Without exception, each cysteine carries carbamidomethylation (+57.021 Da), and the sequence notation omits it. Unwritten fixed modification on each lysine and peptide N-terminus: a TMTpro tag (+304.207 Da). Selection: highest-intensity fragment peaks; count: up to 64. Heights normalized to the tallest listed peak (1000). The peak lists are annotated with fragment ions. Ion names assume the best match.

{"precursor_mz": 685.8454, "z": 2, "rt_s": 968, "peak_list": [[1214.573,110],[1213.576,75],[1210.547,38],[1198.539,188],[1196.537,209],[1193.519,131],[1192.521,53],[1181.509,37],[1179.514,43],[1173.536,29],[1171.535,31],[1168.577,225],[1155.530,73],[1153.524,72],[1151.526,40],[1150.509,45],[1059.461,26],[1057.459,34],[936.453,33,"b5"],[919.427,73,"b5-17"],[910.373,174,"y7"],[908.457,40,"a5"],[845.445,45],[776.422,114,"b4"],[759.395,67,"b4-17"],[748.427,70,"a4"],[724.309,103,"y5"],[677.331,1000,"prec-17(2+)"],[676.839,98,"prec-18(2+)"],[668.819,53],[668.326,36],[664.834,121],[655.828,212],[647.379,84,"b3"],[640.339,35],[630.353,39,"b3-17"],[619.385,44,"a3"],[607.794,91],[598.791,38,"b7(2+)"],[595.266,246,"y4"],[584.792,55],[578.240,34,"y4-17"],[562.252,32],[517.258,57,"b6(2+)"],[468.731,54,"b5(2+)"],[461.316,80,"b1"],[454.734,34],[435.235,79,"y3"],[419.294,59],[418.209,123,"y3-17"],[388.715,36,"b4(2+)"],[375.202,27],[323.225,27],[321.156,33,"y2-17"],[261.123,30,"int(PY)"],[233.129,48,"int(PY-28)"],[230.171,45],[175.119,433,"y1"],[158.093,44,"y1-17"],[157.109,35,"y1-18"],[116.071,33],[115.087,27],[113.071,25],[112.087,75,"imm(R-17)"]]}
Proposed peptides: {"RGEECPYR": 0.99}
Modified residues: only the fixed ones; Formula: C51[13C]7H92N16[15N]2O18S; Monoisotopic mass: 1369.6733 Da; From protein: Pre-mRNA-splicing factor RBM22 (RBM22, Q9NW64); Protein positions: 175-182; Measured neutral mass: 1369.676 Da; Residues the ladder does not order: G2-E3

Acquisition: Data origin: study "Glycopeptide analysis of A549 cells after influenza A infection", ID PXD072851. Sample conditions: organism: Homo sapiens; influenza A virus; strain: A549; material: cells; fraction: F14. The sample was digested using trypsin. Precursor fragmentation: HCD.